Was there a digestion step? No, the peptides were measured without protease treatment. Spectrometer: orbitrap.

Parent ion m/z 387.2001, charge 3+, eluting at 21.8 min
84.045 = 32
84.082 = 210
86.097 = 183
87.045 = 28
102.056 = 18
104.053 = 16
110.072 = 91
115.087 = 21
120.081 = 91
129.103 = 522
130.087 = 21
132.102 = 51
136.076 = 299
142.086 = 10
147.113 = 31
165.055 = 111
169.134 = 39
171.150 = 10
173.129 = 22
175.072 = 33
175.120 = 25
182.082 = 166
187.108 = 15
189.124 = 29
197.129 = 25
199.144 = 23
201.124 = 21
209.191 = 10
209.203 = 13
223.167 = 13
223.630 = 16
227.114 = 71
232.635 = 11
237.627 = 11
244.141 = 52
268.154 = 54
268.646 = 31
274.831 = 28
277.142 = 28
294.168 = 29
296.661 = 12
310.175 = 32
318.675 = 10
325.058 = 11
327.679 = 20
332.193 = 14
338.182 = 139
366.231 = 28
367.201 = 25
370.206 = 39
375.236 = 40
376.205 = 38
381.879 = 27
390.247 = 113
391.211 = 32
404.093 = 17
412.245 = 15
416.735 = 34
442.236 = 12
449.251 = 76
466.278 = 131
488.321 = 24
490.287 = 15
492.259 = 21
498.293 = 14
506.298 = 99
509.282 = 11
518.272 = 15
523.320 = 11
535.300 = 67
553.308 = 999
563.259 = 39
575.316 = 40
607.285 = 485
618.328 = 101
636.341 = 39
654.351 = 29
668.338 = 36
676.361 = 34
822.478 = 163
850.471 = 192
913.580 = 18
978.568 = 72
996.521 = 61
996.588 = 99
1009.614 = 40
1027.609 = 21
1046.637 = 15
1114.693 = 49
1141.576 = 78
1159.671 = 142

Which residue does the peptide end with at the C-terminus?
That is tyrosine (Y).

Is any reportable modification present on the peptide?
No modifications to list.

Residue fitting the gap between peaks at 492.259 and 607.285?
gap=115.026; residue=aspartate (D); residue mass=115.027

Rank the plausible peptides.
1. SRFTDSKRY - very high, 99%

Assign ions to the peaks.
{"182.082": "y1", "338.182": "y2", "466.278": "y3", "553.308": "y4", "668.338": "y5", "244.141": "b2", "391.211": "b3", "492.259": "b4", "607.285": "b5", "449.251": "y3-NH3", "535.300": "y4-H2O", "268.154": "y4-H2O^2", "268.646": "y4-NH3^2", "227.114": "b2-NH3", "237.627": "b4-H2O^2", "84.082": "immonium K-NH3", "120.081": "immonium F", "136.076": "immonium Y"}
Probable second peptide in the scan: HRMKTPVKY, charge 3, m/z 387.22; its peaks: b2 294.168, y2 310.175, y4 506.298, b5 654.351, b7 850.471, b8 978.568